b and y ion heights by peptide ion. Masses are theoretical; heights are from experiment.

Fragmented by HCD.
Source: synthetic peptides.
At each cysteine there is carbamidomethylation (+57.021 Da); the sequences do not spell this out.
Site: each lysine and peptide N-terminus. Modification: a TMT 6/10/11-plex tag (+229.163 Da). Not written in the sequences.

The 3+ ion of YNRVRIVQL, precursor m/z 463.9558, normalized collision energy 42
132.102;1000[y1]  260.160;111[y2]
332.192;1000[b3++]  381.727;389[b4++]
393.234;556[b1]  459.777;666[b5++]
499.317;111[y8++]  516.319;111[b6++]
565.853;944[b7++]  727.482;167[y6]
762.446;111[b4]

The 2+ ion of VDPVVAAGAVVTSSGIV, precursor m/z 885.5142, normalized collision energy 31
444.266;286[b2]  563.304;95[y6]
640.387;238[b4]  739.455;476[b5]
761.440;191[y8]  810.492;476[b6]
881.529;429[b7]  938.551;238[b8]
1009.588;1000[b9]  1108.656;905[b10]
1207.725;524[b11]  1308.772;95[b12]
1539.858;48[b15]

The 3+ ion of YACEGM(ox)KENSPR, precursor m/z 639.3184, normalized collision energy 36
175.119;476[y1]  272.172;619[y2]
359.204;238[y3]  393.234;619[b1]
464.271;476[b2]  473.247;1000[y4]
480.277;524[y6++]  553.795;48[y7++]
582.306;381[y8++]  602.289;238[y5]
624.301;428[b3]  657.833;143[b7++]
722.354;286[b8++]  726.842;143[y10++]
753.344;810[b4]  762.361;286[y11++]
779.376;238[b9++]  810.365;381[b5]
822.892;238[b10++]  871.418;238[b11++]

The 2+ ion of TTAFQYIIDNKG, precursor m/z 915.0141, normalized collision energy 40
331.218;520[b1]  432.266;640[b2]
433.297;270[y2]  503.303;770[b3]
547.340;1000[y3]  650.371;540[b4]
662.367;360[y4]  775.451;310[y5]
778.430;750[b5]  888.535;160[y6]
941.493;510[b6]  1051.599;110[y7]
1054.577;210[b7]  1167.661;50[b8]
1179.657;50[y8]  1282.688;70[b9]
1326.725;30[y9]  1396.731;10[b10]
1397.763;20[y10]

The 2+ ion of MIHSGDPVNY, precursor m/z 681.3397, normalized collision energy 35
182.081;20[y1]  296.124;50[y2]
361.211;90[b1]  378.207;40[b5++]
435.721;1000[b6++]  474.295;170[b2]
484.247;110[b7++]  492.245;20[y4]
533.781;20[b8++]  590.803;10[b9++]
611.354;80[b3]  698.386;30[b4]
755.407;20[b5]  870.434;170[b6]

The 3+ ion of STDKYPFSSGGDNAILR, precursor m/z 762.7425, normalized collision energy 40
175.119;780[y1]  288.203;120[y2]
317.202;200[b1]  401.287;60[y3]
418.250;90[b2]  445.771;380[b4++]
472.324;100[y4]  527.303;520[b5++]
533.277;930[b3]  575.829;100[b6++]
586.367;1000[y5]  649.363;240[b7++]
692.879;130[b8++]  701.394;40[y6]
758.416;70[y7]  764.906;70[b10++]
793.417;50[b11++]  815.437;180[y8]
850.930;430[b12++]  877.475;200[y14++]
890.535;90[b4]  902.469;230[y9]
907.952;400[b13++]  934.989;50[y15++]
943.470;140[b14++]  985.513;30[y16++]
989.501;400[y10]  1000.012;20[b15++]
1053.598;90[b5]  1056.554;80[b16++]
1136.569;180[y11]  1233.622;770[y12]
1297.719;20[b7]  1396.686;120[y13]

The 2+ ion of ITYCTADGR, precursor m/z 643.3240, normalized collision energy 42
175.119;280[y1]  232.140;1000[y2]
343.254;200[b1]  347.167;90[y3]
418.204;20[y4]  444.302;160[b2]
519.252;30[y5]  607.365;90[b3]
679.283;20[y6]  767.396;70[b4]
842.346;40[y7]  868.444;50[b5]
939.481;20[b6]  943.394;60[y8]
1054.508;60[b7]